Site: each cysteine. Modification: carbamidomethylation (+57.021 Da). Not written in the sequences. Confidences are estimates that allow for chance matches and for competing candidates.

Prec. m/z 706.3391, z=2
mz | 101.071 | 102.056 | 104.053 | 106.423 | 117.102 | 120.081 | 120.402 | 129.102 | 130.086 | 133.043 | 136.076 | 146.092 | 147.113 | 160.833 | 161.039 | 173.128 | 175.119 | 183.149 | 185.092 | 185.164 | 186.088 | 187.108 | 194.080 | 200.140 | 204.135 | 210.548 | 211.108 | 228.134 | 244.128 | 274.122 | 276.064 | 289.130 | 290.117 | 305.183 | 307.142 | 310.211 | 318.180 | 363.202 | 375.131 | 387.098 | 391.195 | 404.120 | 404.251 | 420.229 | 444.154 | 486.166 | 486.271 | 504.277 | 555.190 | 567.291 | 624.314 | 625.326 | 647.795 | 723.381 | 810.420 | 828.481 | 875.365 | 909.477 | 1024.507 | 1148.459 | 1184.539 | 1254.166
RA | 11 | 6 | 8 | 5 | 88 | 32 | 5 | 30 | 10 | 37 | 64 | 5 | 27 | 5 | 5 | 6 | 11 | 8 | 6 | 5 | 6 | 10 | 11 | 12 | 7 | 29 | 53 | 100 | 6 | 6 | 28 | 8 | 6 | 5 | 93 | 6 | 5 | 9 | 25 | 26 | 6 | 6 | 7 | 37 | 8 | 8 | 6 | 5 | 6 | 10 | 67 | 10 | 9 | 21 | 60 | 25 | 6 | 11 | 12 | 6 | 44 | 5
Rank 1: VQCDVSVGFICK
Estimated probability: 0.99
Also possible: none
PTMs: only the fixed ones
Formula: C60H98N16O19S2
Theoretical neutral mass: 1410.6636 Da
Mass error: +0.1 ppm
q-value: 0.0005
Neutral mass: 1410.664 Da
Identified fragments: 228.134 [b2+] | 307.142 [y2+] | 624.314 [y5+] | 810.420 [y7+] | 211.108 [b2-NH3+] | 1184.539 [y10+] | 133.043 [immonium C(cam)] | 420.229 [y3+] | 120.081 [immonium F] | 129.102 [y1-H2O+] | 276.064 [internal CD] | 147.113 [y1+] | 375.131 [internal CDV] | 723.381 [y6+] | 1024.507 [y9+] | 200.140 [a2+] | 101.071 [immonium Q] | 909.477 [y8+] | 130.086 [y1-NH3+] | 187.108 [internal VS] | 567.291 [y4+] | 647.795 [y11-H2O++] | 486.166 [b4-NH3+] | 289.130 [y2-H2O+] | 290.117 [y2-NH3+] | 404.120 [internal QCD] | 391.195 [internal SVGF] | 274.122 [internal IC] | 244.128 [internal SVG] | 318.180 [internal GFI]

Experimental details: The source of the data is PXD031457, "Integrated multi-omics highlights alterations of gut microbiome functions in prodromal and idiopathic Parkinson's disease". Recorded for this sample: organism: human gut metagenome; material: feces; clinical group: idiopathic REM sleep behaviour disorder. Protease: trypsin. MS/MS acquired on Q Exactive HF.